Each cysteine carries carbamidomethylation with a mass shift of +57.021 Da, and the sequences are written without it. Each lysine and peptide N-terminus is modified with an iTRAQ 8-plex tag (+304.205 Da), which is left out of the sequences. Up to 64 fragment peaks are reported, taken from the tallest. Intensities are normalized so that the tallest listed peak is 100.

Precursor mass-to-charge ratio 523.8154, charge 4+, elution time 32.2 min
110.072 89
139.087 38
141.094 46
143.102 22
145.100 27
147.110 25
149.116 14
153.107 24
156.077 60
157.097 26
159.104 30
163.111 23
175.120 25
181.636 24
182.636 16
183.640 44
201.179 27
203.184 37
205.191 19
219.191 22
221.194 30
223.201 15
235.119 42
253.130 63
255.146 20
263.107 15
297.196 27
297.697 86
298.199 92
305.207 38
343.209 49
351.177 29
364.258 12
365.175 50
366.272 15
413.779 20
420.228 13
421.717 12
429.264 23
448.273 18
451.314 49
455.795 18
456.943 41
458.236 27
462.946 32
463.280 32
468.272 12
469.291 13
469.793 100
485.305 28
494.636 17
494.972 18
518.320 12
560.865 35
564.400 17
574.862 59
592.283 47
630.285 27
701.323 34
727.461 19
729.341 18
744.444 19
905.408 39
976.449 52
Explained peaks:
| m/z | ion |
|---|---|
| 110.072 | immonium H |
| 156.077 | y1 |
| 235.119 | y2-H2O |
| 253.130 | y2 |
| 429.264 | b6^3 |
| 462.946 | b7^3 |
| 463.280 | b7^3+i |
| 469.793 | b3^2 |
| 518.320 | b4^2 |
| 574.862 | b5^2 |
Likeliest peptide: SNKPIHTIILNPH - 85%
Modifications: only the fixed ones
Monoisotopic mass: 2091.2414 Da
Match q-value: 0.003
Measured neutral mass: 2091.232 Da
Specificity: one end was not made by the enzyme
Order not fixed by the main ion series: S1-K3, I8-N11

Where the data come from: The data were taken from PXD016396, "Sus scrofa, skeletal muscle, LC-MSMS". The biological material was derived from Sus scrofa domesticus. Sample conditions: run type: fraction series; strain: Duroc x Landrace x Large White crossbred; material: longissimus dorsi skeletal muscle; multiplexed diets: control (1.31% lysine), lysine deficiency (0.83% lysine), lysine rescue, pooled reference; fraction: 8. The protease used was trypsin. Precursors were fragmented using HCD; instrument: Orbitrap Fusion.